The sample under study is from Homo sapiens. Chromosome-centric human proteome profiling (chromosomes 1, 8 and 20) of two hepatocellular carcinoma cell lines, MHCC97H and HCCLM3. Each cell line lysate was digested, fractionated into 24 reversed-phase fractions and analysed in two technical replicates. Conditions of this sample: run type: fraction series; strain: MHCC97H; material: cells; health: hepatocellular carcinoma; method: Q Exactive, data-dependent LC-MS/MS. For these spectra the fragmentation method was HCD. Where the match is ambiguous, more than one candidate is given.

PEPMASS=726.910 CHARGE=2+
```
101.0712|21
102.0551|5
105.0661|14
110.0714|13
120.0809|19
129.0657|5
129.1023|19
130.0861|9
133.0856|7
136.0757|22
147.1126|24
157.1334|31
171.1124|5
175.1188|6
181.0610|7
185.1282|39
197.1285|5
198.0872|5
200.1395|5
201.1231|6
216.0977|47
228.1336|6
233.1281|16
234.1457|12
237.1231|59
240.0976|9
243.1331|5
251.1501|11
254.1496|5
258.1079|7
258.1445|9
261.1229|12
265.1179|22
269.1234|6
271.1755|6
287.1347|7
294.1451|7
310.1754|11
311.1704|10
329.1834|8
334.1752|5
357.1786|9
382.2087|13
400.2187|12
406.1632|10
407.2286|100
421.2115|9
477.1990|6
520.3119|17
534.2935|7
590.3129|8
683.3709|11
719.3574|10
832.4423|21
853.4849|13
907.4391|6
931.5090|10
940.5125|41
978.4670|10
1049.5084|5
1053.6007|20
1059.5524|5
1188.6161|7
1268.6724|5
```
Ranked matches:
1. LASQISGLYLPYK, probability 99%
PTMs: none
Formula: C69H109N15O19
Calculated mass: 1451.8024 Da
Share of listed intensity explained: 60%
Bond coverage: 9 of 12
Source protein: 5'-nucleotidase (NT5E, P21589)
Taxon: Homo sapiens
Precursor neutral mass: 1451.805 Da
Order taken from the database: L1-A2, S3-Q4, G7-L8
Ions assigned: Imm-Q (101.0712), y1-H2O (129.1023), y1-NH3 (130.0861), Imm-Y (136.0757), y1 (147.1126), a2 (157.1334), GL internal (171.1124), b2 (185.1282), SQ-H2O internal (198.0872), IS internal (201.1231), SQ internal (216.0977), PY-CO internal (233.1281), b3-H2O (254.1496), ISG internal (258.1445), PY internal (261.1229), ASQ-H2O internal (269.1234), ASQ internal (287.1347), y2 (310.1754), SQI-H2O internal (311.1704), SQI internal (329.1834), GLY internal (334.1752), b4-H2O (382.2087), b4 (400.2187), y3 (407.2286), y4 (520.3119), y5 (683.3709), y7 (853.4849), y8 (940.5125), y9 (1053.6007)